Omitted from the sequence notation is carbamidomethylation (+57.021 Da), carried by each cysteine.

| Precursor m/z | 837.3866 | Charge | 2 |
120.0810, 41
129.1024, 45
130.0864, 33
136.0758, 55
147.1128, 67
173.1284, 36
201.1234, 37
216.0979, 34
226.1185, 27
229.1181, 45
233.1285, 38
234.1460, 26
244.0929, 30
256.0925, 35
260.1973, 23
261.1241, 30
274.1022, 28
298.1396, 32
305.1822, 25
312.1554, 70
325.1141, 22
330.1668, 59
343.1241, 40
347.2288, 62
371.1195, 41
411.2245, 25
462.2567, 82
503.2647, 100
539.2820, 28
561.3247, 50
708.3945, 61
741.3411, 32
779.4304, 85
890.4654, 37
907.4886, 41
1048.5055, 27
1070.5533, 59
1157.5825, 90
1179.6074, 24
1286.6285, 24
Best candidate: N[Deamidated]GTNESYQAFVDSLK, 0.90
Modified residues: deamidation on N1
Calculated monoisotopic mass: 1672.7580 Da
Error: +0.4 ppm
Backbone bonds with an ion: 12 of 14
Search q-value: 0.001
Measured neutral mass: 1672.759 Da
Residues whose order the peaks leave open: N1-T3
Matched peaks: 120.08: F immonium, 129.10: y(1)-H2O, 130.09: y(1)-NH3, 136.08: Y immonium, 147.11: y(1), 173.13: SL-CO internal, 201.12: SL internal, 216.10: TN internal, 244.09: NE internal, 256.09: b(3)-H2O, 260.20: y(2), 274.10: b(3), 347.23: y(3), 371.12: b(4)-NH3, 462.26: y(4), 561.32: y(5), 708.39: y(6), 779.43: y(7), 890.47: y(8)-NH3, 907.49: y(8), 1070.55: y(9), 1157.58: y(10), 1286.63: y(11)

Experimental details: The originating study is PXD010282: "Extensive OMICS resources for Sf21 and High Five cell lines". Species in the dataset: Spodoptera frugiperda and Trichoplusia ni. The sample: strain: Sf21; material: cells; extract: tryptic peptides, high pH reversed-phase prefractionated; method: MaxQuant Andromeda peak list, HCD FTMS. The sample was digested using trypsin. Fragments with a clear isotope pattern were recalculated as singly charged ions.